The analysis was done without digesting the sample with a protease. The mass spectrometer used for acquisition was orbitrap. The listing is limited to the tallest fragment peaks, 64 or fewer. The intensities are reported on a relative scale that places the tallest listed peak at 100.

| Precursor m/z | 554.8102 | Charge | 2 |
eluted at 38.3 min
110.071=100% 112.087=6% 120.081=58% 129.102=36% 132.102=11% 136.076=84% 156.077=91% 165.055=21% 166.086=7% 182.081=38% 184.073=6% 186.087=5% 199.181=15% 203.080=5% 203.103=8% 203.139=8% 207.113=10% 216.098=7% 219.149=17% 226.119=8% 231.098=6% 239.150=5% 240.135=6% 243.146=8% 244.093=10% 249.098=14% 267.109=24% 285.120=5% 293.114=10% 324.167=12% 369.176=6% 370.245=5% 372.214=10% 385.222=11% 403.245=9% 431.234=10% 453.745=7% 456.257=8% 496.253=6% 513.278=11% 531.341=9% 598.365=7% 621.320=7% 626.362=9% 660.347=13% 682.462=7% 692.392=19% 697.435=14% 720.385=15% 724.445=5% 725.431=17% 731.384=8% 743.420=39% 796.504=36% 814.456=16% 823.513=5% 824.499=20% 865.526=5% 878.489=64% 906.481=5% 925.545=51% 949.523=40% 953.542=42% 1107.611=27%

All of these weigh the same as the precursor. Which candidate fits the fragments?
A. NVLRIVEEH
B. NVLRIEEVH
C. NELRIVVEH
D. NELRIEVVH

The answer is C.

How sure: 99%
What each peak is:
  110.071 H immonium
  112.087 R-NH3 immonium
  156.077 y(1)
  216.098 a(2)
  244.093 b(2)
  267.109 y(2)-H2O
  285.120 y(2)
  496.253 b(4)-NH3
  513.278 b(4)
  598.365 a(5)
  626.362 b(5)
  697.435 a(6)
  725.431 b(6)
  796.504 a(7)
  824.499 b(7)
  865.526 y(7)
  925.545 a(8)
  953.542 b(8)